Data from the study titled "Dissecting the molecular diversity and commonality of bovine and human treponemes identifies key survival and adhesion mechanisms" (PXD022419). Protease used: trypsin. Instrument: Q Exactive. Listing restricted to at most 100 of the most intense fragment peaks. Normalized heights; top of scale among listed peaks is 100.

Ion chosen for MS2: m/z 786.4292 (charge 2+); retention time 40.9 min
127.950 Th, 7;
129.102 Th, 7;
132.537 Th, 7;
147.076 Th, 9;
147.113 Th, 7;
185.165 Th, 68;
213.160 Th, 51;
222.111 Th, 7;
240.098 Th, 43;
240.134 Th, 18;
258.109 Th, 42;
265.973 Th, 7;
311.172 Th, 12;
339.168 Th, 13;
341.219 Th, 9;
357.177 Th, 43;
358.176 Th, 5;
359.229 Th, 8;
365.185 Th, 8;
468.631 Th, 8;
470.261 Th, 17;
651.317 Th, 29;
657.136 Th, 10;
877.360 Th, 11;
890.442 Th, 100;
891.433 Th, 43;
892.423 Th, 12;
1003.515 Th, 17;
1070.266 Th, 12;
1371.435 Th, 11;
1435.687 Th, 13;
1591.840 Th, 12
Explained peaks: {"y1 +K": 147.11, "y3 +SM": 365.19, "y6 +TGQ": 651.32, "y9 +PAA": 890.44, "y10 +L": 1003.52, "b2 +IV": 213.16, "b4 +EQ": 470.26, "y1-H2O": 129.10, "a2": 185.17, "int EQ-H2O": 240.10, "int PAA": 240.13, "int EQ": 258.11, "int VEQ-H2O": 339.17, "int QVL": 341.22, "int VEQ": 357.18}
Match: IVEQVLPAATGQSMK
How sure: very strong, 98%
Elemental formula: C68H118N18O22S | Calculated monoisotopic mass: 1570.8389 Da | Precursor mass error: +3.2 ppm | Intensity explained: 71% | From protein: Lipoprotein (TPE_0957, S5ZZ34) | Position in protein: 56-70 | Measured neutral mass: 1570.844 Da | Residues whose order the peaks leave open: I1-V2, E3-Q4, P7-A9, T10-Q12, S13-M14